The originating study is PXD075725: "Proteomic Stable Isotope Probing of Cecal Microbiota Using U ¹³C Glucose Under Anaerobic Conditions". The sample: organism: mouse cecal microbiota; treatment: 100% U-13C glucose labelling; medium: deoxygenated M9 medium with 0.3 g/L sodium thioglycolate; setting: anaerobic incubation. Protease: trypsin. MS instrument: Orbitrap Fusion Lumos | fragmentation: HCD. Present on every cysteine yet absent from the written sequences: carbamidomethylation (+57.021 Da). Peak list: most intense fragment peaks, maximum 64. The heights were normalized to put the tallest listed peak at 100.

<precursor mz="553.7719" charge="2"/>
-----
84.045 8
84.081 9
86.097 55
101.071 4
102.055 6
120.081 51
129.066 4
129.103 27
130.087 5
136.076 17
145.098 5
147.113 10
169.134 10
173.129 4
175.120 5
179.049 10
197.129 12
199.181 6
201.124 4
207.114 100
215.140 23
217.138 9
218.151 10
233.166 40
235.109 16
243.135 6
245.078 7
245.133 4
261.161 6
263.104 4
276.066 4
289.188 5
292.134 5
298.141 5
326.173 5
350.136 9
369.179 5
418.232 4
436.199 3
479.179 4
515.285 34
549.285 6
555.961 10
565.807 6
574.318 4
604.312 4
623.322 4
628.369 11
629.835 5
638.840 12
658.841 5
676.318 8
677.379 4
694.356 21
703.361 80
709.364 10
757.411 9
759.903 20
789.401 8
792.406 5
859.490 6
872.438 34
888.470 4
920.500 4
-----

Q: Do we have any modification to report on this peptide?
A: No.

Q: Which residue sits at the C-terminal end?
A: K, lysine.

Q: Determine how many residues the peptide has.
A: 10 amino acid residues.

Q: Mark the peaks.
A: y1 +K at 147.11, y2 +A at 218.15, y3 +A at 289.19, y4 +E at 418.23, y5 +P at 515.29, y6 +L at 628.37, y7 +E at 757.41, y8 +D at 872.44, b2 +SF at 235.11, b3 +D at 350.14, b4 +E at 479.18, y1-H2O at 129.10, y1-NH3 at 130.09, y2-NH3 at 201.12, a2 at 207.11, EL-CO internal at 215.14, EL internal at 243.14, DE internal at 245.08, FD internal at 263.10, PEA internal at 298.14, PEAA internal at 369.18, imm(E-H2O) at 84.05, imm(K-NH3) at 84.08, imm(L/I) at 86.10, imm(E) at 102.06, imm(F) at 120.08

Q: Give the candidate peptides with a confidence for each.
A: SFDELPEAAK, 0.99

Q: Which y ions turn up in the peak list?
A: y1, y2, y3, y4, y5, y6, y7 and y8.

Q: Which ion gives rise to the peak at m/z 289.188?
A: m/z 289.188 is identified as y3, representing the last 3 residues (AAK), charge 1+.

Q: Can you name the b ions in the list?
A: b2, b3 and b4.